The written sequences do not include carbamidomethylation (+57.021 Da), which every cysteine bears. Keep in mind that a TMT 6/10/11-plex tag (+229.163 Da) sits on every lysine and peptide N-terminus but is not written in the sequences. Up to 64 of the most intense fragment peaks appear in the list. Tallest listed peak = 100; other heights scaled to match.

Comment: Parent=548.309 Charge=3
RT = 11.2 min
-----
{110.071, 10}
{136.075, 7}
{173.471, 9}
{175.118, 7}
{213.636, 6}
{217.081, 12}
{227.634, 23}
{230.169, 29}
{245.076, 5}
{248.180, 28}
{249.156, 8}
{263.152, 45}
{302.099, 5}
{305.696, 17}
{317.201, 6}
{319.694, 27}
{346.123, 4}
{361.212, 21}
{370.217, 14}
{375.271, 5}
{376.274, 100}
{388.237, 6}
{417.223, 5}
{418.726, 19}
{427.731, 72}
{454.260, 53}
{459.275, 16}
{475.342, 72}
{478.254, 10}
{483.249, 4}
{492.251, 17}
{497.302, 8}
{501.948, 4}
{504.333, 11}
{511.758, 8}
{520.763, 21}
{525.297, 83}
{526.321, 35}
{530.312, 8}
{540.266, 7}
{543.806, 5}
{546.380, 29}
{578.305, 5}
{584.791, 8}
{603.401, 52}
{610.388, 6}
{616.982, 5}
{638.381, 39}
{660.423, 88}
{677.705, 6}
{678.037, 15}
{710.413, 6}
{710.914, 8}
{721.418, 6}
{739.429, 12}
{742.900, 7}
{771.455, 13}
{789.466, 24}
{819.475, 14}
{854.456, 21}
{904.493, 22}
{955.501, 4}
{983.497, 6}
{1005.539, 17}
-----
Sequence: SHALTDEGGAVK
Match confidence: 99%
Chemical formula: C65[13C]8H121N17[15N]2O23
Theoretical neutral mass: 1641.9092 Da
Backbone bonds with an ion: 11 of 11
Order not fixed by the main ion series: none
Interpreted peaks: [(376.274, "y1"), (475.342, "y2"), (546.380, "y3"), (603.401, "y4"), (660.423, "y5"), (789.466, "y6"), (904.493, "y7"), (1005.539, "y8"), (317.201, "b1"), (454.260, "b2"), (227.634, "b2^2"), (525.297, "b3"), (263.152, "b3^2"), (638.381, "b4"), (319.694, "b4^2"), (739.429, "b5"), (370.217, "b5^2"), (854.456, "b6"), (427.731, "b6^2"), (983.497, "b7"), (492.251, "b7^2"), (520.763, "b8^2"), (584.791, "b10^2"), (771.455, "y6-18"), (721.418, "b5-18"), (361.212, "b5-18^2"), (418.726, "b6-18^2"), (483.249, "b7-18^2"), (511.758, "b8-18^2"), (540.266, "b9-18^2"), (497.302, "a3"), (610.388, "a4"), (955.501, "a7"), (217.081, "internal-TD"), (245.076, "internal-DE"), (302.099, "internal-DEG"), (346.123, "internal-TDE"), (110.071, "imm(H)"), (230.169, "tag ion")]

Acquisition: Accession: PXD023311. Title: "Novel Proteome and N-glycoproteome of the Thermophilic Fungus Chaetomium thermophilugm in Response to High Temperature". Organism of origin: Thermochaetoides thermophila. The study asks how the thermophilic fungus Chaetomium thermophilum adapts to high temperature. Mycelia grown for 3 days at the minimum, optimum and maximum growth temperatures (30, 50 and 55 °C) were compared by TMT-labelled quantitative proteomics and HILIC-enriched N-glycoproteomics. Conditions of this sample: strain: CGMCC 3.17990; material: mycelium; medium: CCM medium; time: 3 days growth; temperature: 30, 50 and 55 °C mixed in one TMT set; fraction: 10. The peptides come from proteins digested with trypsin. The instrument in this experiment was Q Exactive Plus; ions were fragmented by HCD.